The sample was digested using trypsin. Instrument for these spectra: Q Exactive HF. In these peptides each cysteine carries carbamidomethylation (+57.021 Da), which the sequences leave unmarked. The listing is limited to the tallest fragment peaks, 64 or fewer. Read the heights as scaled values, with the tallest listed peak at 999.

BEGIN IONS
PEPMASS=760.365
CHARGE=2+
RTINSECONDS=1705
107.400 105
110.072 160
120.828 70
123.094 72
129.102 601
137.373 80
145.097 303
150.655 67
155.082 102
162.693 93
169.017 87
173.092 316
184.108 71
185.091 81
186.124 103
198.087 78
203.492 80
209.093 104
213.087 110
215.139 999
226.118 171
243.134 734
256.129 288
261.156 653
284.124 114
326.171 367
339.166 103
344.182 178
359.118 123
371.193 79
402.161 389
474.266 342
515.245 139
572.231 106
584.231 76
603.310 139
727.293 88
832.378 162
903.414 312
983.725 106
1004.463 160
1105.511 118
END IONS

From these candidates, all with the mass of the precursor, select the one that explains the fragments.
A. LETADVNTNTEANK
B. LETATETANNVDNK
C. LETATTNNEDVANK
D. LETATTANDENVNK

Option D, LETATTANDENVNK. b and y ions matched in the spectrum: 4 for A, 5 for B, 6 for C and 9 for D.

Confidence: very high, 99%
Fragment assignments:
* 261.16 = y2
* 474.27 = y4
* 603.31 = y5
* 832.38 = y7
* 903.41 = y8
* 1004.46 = y9
* 1105.51 = y10
* 243.13 = b2
* 344.18 = b3
* 129.10 = y1-H2O
* 326.17 = b3-H2O
* 215.14 = a2
* 145.10 = int(TA-CO)
* 155.08 = int(TA-H2O)
* 173.09 = int(TA)
* 359.12 = int(NDE)
* 402.16 = int(TAND)